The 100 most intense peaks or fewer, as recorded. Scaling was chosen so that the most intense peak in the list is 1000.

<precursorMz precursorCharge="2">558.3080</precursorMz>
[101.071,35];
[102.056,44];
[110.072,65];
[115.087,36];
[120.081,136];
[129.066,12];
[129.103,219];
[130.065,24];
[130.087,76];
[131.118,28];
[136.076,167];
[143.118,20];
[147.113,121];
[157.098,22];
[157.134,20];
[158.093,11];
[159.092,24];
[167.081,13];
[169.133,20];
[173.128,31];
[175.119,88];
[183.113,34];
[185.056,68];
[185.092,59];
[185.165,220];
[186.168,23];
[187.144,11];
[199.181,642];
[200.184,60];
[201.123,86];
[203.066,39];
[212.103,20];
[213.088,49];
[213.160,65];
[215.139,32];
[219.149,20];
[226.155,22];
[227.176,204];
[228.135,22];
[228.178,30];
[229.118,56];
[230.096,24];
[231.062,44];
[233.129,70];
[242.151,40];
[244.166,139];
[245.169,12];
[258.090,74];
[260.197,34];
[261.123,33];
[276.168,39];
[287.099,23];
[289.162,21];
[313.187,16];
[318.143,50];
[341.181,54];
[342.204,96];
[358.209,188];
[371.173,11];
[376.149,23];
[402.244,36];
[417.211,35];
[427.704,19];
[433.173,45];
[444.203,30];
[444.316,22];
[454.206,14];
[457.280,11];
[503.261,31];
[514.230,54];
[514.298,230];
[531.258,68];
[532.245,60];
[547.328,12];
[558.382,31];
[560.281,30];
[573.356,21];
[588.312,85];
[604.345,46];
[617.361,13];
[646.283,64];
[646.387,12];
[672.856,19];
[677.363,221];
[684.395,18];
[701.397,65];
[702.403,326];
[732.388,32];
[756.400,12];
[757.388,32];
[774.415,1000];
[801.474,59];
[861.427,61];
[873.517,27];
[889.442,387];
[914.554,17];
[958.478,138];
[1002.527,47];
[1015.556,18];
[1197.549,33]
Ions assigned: 129.103 [y1-H2O+], 130.087 [y1-NH3+], 136.076 [imm. Y], 147.113 [y1+], 157.098 [GV internal], 185.092 [DP-CO internal], 199.181 [a2+], 200.184 [a2+ isotope], 201.123 [LD-CO internal], 212.103 [NP internal], 213.088 [DP internal], 226.155 [y2-H2O+], 227.176 [b2+], 228.178 [b2+ isotope], 229.118 [LD internal], 233.129 [PY-CO internal], 244.166 [y2+], 245.169 [y2+ isotope], 261.123 [PY internal], 318.143 [PYG internal], 341.181 [y3-NH3+], 342.204 [b3+], 358.209 [y3+], 376.149 [DPY internal], 417.211 [PYGV internal], 433.173 [DPYG internal], 457.280 [y4+], 514.298 [y5+], 531.258 [PYGVN internal], 677.363 [y6+], 757.388 [y7-NH3+], 774.415 [y7+], 889.442 [y8+], 1002.527 [y9+]
Top candidate: LLDPYGVNPK, 0.99
PTMs: none
Elemental formula: C52H82N12O15
Calculated monoisotopic mass: 1114.6023 Da
Share of listed intensity explained: 61%
Bonds covered: 9 of 9
Protein match: Proteasome subunit alpha type (Tb07.26A24.1040, Q57X58)
Protein positions: 232-241
Order taken from the database: none

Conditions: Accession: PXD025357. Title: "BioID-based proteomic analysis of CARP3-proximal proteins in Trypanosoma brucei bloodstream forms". Species of origin: Trypanosoma brucei. Sample conditions: material: cells; time: bloodstream form. Enzymatic digestion was performed using trypsin. Mass spectrometer used: Q Exactive. Fragment m/z values are singly charged equivalents where a charge could be assigned, and as recorded otherwise.